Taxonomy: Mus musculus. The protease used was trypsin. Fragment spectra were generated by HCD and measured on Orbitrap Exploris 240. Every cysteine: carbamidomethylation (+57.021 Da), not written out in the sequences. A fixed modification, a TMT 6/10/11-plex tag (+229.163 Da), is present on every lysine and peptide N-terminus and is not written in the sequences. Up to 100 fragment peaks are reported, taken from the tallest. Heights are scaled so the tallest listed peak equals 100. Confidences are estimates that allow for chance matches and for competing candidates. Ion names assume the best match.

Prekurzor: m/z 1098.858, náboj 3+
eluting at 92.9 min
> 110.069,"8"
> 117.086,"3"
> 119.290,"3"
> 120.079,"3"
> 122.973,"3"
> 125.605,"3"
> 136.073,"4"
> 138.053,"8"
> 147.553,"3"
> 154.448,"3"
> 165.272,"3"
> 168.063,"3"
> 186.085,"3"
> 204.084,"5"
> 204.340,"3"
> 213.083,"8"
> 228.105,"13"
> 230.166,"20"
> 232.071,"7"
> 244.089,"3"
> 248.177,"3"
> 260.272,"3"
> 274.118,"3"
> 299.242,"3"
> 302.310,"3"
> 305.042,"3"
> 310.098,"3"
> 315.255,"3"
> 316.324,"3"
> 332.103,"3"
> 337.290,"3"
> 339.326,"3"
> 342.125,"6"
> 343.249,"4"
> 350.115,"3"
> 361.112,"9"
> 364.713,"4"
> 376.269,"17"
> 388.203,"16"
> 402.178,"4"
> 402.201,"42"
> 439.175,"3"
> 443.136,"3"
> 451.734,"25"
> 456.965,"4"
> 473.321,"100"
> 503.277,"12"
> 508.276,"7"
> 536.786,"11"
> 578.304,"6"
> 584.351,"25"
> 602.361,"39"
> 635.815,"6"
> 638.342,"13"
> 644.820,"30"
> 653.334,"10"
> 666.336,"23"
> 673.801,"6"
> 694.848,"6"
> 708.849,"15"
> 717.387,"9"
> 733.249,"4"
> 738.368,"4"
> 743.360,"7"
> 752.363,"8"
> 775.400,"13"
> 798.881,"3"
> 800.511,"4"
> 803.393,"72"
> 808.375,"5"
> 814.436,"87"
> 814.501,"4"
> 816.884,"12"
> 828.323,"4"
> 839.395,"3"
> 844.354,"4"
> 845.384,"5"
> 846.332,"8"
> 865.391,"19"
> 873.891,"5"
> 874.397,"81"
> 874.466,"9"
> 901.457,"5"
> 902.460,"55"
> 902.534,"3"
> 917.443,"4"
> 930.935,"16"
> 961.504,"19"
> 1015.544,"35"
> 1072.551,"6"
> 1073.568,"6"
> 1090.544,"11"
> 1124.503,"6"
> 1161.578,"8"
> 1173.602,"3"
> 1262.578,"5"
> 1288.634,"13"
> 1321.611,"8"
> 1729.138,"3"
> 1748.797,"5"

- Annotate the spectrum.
  376.27 -> y1 +K, 473.32 -> y2 +P, 602.36 -> y3 +E, 717.39 -> y4 +D, 814.44 -> y5 +P, 961.50 -> y6 +F, 1090.54 -> y7 +E, 1161.58 -> y8 +A, 1321.61 -> y9 +C, 343.25 -> b1 +L, 503.28 -> b2 +C, 666.34 -> b3 +Y, 803.39 -> b4 +H, 402.20 -> b4(2+), 902.46 -> b5 +V, 451.73 -> b5(2+), 1015.54 -> b6 +L, 508.28 -> b6(2+), 536.79 -> b7(2+) +G, 1173.60 -> b8 +T, 1288.63 -> b9 +D, 644.82 -> b9(2+), 708.85 -> b10(2+) +Q, 752.36 -> b11(2+) +S, 816.88 -> b12(2+) +E, 874.40 -> b13(2+) +D, 930.94 -> b14(2+) +I, 584.35 -> y3-18, 578.30 -> b8-18(2+), 635.82 -> b9-18(2+), 743.36 -> b11-18(2+), 808.38 -> b12-17(2+), 865.39 -> b13-18(2+), 315.26 -> a1, 638.34 -> a3, 775.40 -> a4, 874.47 -> a5, 213.08 -> int PD, 232.07 -> int CA, 244.09 -> int DQ, 274.12 -> int LC, 332.10 -> int SED, 342.13 -> int PDE, 361.11 -> int CAE, 439.18 -> int PDEP, 110.07 -> imm(H), 120.08 -> imm(F), 136.07 -> imm(Y), 230.17 -> whole tag

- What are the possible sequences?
  1) LCYHVLGTDQSEDILCAEFPDEPK | secure

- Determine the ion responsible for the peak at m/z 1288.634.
  The signal at m/z 1288.634 corresponds to b9, namely the first 9 residues (LCYHVLGTD), charge 1+.

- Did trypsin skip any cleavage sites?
  None were missed.